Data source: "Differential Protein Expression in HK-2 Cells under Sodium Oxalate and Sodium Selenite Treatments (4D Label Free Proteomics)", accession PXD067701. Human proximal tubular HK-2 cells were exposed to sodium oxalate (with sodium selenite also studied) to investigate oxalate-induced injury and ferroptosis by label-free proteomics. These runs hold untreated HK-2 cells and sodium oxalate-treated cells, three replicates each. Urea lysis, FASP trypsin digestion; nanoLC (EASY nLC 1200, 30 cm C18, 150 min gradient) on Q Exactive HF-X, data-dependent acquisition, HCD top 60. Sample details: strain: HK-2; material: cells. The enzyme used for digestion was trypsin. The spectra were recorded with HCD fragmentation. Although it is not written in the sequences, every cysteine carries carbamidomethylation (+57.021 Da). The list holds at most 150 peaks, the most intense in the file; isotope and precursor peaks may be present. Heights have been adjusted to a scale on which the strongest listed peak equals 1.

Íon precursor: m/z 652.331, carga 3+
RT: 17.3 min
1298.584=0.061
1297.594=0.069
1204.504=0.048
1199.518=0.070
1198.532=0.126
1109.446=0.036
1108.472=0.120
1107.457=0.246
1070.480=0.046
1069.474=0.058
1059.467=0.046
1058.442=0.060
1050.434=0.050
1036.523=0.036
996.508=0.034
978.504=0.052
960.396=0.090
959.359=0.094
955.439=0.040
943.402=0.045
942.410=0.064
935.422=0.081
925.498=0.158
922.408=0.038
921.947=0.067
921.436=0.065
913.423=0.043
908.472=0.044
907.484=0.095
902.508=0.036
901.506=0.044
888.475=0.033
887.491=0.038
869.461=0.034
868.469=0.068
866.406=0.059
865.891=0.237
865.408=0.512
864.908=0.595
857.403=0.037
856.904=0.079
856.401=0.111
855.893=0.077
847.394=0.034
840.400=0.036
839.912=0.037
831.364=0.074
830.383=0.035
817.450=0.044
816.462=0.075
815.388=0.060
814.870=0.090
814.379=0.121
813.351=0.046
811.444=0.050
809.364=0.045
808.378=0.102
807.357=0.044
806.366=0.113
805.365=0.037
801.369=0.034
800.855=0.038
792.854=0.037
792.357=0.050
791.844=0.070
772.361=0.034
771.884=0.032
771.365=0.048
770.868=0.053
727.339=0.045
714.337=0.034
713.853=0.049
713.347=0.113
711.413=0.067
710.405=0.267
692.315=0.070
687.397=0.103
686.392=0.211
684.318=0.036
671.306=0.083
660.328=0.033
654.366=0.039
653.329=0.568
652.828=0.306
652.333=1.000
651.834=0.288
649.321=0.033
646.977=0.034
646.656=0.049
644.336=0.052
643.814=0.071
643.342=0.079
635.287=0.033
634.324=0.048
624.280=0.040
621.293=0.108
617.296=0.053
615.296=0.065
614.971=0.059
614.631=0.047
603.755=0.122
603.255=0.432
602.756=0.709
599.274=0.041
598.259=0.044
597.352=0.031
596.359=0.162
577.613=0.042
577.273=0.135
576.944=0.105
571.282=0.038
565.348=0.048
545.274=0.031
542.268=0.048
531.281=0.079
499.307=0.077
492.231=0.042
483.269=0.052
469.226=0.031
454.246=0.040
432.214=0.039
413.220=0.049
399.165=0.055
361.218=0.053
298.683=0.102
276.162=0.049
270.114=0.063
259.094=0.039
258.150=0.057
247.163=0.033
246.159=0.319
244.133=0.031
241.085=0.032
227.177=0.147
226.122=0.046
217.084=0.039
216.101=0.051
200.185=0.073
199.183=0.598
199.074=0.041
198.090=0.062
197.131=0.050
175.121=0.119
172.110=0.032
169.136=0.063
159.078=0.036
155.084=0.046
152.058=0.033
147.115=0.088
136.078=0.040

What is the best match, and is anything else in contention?
LITSDKVENFHEEHEK
Probability: 0.99

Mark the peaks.
- 147.115: y1
- 276.162: y2
- 413.220: y3
- 542.268: y4
- 671.306: y5
- 808.378: y6
- 955.439: y7
- 1069.474: y8
- 1198.532: y9
- 1297.594: y10
- 713.347: y11^2+
- 770.868: y12^2+
- 814.379: y13^2+
- 864.908: y14^2+
- 921.436: y15^2+
- 614.631: y15^3+
- 227.177: b2
- 771.884: b13^2+
- 840.400: b14^2+
- 258.150: y2-H2O
- 469.226: y7-H2O^2+
- 805.365: y13-H2O^2+
- 855.893: y14-H2O^2+
- 856.401: y14-NH3^2+
- 869.461: b8-NH3
- 634.324: b11-NH3^2+
- 199.183: a2
- 646.656: precursor-NH3^3+
- 652.333: precursor^3+
- 432.214: internal TSDK
- 200.185: a2 isotope
- 713.853: y11^2+ isotope
- 771.365: y12^2+ isotope
- 856.904: y14-NH3^2+ isotope
- 857.403: y14-NH3^2+ 2nd isotope
- 865.408: y14^2+ isotope
- 1070.480: y8 isotope